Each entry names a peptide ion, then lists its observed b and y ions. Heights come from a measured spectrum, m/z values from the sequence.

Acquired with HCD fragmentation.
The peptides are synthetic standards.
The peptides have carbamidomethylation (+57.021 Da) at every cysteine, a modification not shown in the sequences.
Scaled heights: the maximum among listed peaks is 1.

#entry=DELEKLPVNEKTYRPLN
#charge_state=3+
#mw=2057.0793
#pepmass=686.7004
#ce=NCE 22
idx          m/z          intensity    label
===================================================
1            133.061      0.143        y1
2            245.077      0.722        b2
3            343.198      0.085        y3
4            358.161      0.326        b3
5            413.221      0.155        b7^2
6            446.256      0.271        y7^2
7            487.203      0.339        b4
8            499.299      0.068        y4
9            510.777      0.130        y8^2
10           567.799      0.166        y9^2
11           584.298      0.099        b10^2
12           615.298      0.071        b5
13           617.333      0.069        y10^2
14           648.346      1.000        b11^2
15           662.362      0.251        y5
16           665.859      0.954        y11^2
17           698.870      0.257        b12^2
18           722.401      0.934        y12^2
19           728.383      0.327        b6
20           763.410      0.850        y6
21           786.449      0.759        y13^2
22           850.970      0.689        y14^2
23           858.452      0.096        b14^2
24           891.505      0.081        y7
25           907.512      0.396        y15^2
26           924.504      0.148        b8
27           1020.547     0.074        y8
28           1167.589     0.129        b10

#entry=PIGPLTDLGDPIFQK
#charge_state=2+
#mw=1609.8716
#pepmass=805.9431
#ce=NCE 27
idx          m/z          intensity    label
===================================================
1            147.113      0.083        y1
2            211.144      0.243        b2
3            268.166      0.270        b3
4            275.171      0.132        y2
5            365.218      0.011        b4
6            422.240      0.280        y3
7            478.302      0.112        b5
8            535.324      0.019        y4
9            579.350      0.089        b6
10           632.377      1.000        y5
11           672.364      0.235        y12^2
12           694.377      0.130        b7
13           700.875      0.558        y13^2
14           747.404      0.051        y6
15           757.417      0.119        y14^2
16           804.425      0.286        y7
17           807.461      0.081        b8
18           864.483      0.024        b9
19           917.509      0.209        y8
20           979.509      0.594        b10
21           1032.536     0.259        y9
22           1133.584     0.301        y10
23           1189.646     0.156        b12
24           1246.668     0.060        y11
25           1336.715     0.070        b13
26           1343.721     0.192        y12
27           1400.742     0.472        y13
28           1464.773     0.029        b14
29           1513.826     0.020        y14

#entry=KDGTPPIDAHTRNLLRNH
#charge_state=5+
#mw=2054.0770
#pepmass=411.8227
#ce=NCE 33
idx          m/z          intensity    label
===================================================
1            156.077      1.000        y1
2            244.129      0.110        b2
3            270.120      0.113        y2
4            301.151      0.037        b3
5            326.698      0.011        y5^2
6            341.865      0.015        y8^3
7            387.551      0.074        y9^3
8            402.198      0.215        b4
9            411.230      0.065        y10^3
10           426.221      0.034        y3
11           449.573      0.053        y11^3
12           461.770      0.014        y7^2
13           487.267      0.039        y12^3
14           499.251      0.087        b5
15           512.294      0.154        y8^2
16           519.618      0.059        y13^3
17           539.305      0.095        y4
18           580.823      0.077        y9^2
19           596.304      0.048        b6
20           616.342      0.205        y10^2
21           652.389      0.043        y5
22           673.855      0.379        y11^2
23           730.397      0.149        y12^2
24           766.432      0.020        y6
25           778.924      0.020        y13^2